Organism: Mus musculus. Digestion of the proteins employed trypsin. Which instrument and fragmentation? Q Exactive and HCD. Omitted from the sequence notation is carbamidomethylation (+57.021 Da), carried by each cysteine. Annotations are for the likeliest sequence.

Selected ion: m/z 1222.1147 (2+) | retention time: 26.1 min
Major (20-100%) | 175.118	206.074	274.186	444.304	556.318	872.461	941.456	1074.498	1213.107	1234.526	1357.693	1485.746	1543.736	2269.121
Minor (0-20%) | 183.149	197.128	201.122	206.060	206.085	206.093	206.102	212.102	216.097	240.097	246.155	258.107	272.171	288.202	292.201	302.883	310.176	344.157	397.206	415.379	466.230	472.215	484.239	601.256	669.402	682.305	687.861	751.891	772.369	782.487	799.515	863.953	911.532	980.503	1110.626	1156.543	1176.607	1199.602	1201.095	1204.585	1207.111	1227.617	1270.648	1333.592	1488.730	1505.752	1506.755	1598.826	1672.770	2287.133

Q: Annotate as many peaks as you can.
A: 175.118 = y1, 444.304 = y3, 799.515 = y6, 687.861 = y11^2, 751.891 = y12^2, 872.461 = y14^2, 980.503 = y16^2, 310.176 = b3, 397.206 = b4, 484.239 = b5, 941.456 = b9, 1156.543 = b11, 2269.121 = b20, 556.318 = y4-17, 669.402 = y5-17, 782.487 = y6-17, 911.532 = y7-17, 1110.626 = y9-17, 1270.648 = y10-17, 1357.693 = y11-17, 1485.746 = y12-17, 1598.826 = y13-17, 863.953 = y14-17^2, 466.230 = b5-18, 682.305 = b7-18, 1213.107 = prec-18^2, 216.097 = int QS, 240.097 = int EQ-18, 258.107 = int EQ

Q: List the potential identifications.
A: [-17.0265]-QVVSSSEQLQSCQAEIIELRR
Estimated probability: 99%

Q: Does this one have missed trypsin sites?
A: No cut occurred after R20, so the count is 1.